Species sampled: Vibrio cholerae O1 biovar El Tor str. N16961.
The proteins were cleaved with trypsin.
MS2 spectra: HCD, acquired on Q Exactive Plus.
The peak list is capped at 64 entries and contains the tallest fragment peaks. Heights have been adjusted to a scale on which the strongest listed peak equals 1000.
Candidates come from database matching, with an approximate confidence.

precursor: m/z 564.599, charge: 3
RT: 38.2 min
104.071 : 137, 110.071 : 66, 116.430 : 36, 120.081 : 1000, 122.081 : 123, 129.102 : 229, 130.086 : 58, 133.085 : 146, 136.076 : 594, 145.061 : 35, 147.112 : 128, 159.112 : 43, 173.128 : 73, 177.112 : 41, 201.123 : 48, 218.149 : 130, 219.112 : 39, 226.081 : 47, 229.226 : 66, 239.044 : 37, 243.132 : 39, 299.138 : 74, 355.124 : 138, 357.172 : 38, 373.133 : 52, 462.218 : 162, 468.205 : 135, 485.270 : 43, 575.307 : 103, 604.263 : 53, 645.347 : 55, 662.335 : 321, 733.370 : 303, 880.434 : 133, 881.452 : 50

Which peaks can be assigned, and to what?
147.112: y1, 218.149: y2, 462.218: y4, 575.307: y5, 662.335: y6, 733.370: y7, 880.434: y8, 373.133: b3, 129.102: y1-H2O, 130.086: y1-NH3, 201.123: y2-NH3, 226.081: b2-H2O, 355.124: b3-H2O, 468.205: b4-H2O, 219.112: int(FA), 243.132: int(EL), 120.081: F immonium, 136.076: Y immonium

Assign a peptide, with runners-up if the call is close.
1. ENELYYFASIDEAK (prob. 99%)

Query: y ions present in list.
y1, y2, y4, y5, y6, y7 and y8.

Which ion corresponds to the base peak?
At m/z 120.081: F immonium, corresponding to the immonium ion of phenylalanine.

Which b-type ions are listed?
b3.